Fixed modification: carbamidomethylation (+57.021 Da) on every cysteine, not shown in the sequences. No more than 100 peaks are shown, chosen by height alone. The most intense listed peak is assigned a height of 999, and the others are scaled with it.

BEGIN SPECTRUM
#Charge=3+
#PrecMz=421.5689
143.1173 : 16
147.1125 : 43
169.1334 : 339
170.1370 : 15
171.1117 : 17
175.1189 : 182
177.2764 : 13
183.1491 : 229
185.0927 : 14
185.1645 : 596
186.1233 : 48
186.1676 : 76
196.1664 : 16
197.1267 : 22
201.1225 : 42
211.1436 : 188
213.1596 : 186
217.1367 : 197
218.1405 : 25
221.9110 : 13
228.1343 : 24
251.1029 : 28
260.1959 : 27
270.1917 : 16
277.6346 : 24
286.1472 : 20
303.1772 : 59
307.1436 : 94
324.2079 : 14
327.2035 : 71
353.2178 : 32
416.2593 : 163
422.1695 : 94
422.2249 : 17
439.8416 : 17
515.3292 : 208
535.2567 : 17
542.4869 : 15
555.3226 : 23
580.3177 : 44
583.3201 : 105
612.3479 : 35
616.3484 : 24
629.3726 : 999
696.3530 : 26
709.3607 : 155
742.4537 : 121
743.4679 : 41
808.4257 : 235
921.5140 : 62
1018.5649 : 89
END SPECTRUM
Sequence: IMPLVENYRK 0.99
Chemical formula: C57H95N15O15S; Monoisotopic mass: 1261.6853 Da; Explained intensity: 16%; Bond coverage: 6 of 9; Species: Caenorhabditis elegans; Precursor neutral mass: 1261.685 Da
Peak labels: 147.1125 y1, 580.3177 y4, 709.3607 y5, 808.4257 y6, 921.5140 y7, 1018.5649 y8, 217.1367 a2, 218.1405 a2 iso1

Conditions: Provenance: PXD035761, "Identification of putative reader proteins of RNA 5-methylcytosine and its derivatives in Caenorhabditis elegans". Species: Caenorhabditis elegans. Protein digestion was performed with trypsin. Measured on Q Exactive. Fragments with a clear isotope pattern were recalculated as singly charged ions.